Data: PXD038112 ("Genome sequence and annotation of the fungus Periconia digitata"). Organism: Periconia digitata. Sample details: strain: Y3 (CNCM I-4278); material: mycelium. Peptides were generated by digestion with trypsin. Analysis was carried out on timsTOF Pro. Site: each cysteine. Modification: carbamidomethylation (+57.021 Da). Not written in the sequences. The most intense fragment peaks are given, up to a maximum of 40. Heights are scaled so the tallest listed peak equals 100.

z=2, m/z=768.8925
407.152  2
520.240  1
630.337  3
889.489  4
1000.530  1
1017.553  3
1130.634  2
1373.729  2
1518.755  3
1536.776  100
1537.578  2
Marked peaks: 889.49 y8, 1017.55 y9 +Q, 1130.63 y10 +L, 630.34 y11++ +E, 1373.73 y12 +N, 407.15 b3 +YNE, 520.24 b4 +L, 1000.53 y9-NH3, 1536.78 precursor
Leading candidate: YNELQSELDGLKK
Conf.: very likely
Modified residues: none
Formula: C67H109N17O24
Calculated monoisotopic mass: 1535.7831 Da
Mass error: -8.3 ppm
Bond coverage: 5 of 12
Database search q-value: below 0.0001
Protein: Nuclear segregation protein (PDIGIT_LOCUS7696, A0A9W4UHY6)
Organism: Periconia digitata
Residues whose order the peaks leave open: S6-K13